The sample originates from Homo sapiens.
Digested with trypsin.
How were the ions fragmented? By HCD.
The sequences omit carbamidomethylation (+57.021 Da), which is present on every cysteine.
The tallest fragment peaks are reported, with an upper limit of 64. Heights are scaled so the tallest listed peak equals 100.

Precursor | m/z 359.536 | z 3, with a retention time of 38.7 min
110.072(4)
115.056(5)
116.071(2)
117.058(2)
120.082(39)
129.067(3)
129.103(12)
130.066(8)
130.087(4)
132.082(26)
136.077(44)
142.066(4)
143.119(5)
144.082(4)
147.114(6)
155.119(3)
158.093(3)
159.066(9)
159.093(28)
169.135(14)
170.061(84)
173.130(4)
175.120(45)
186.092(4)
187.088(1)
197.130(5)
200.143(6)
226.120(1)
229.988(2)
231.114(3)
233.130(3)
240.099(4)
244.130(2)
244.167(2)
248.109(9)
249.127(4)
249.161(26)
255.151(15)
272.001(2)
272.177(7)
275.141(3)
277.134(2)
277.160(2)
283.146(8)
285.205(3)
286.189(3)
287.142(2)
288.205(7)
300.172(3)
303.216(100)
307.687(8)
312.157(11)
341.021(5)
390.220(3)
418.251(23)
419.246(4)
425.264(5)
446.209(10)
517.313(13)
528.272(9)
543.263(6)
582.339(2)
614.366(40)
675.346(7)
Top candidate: WLYPVDKR (99%)
Modifications: none
Bond coverage: 5 of 7
Source protein: Lipid scramblase CLPTM1L (CLPTM1L, Q96KA5)
Species: Homo sapiens
Neutral mass: 1075.586 Da
Residues the ladder does not order: W1-L2, V5-D6
Labelled peaks: 175.120 = y1 | 303.216 = y2 | 517.313 = y4 | 614.366 = y5 | 307.687 = y5^2 | 300.172 = b2 | 158.093 = y1-17 | 285.205 = y2-18 | 286.189 = y2-17 | 272.177 = a2 | 312.157 = internal PVD | 136.077 = imm(Y) | 159.093 = imm(W)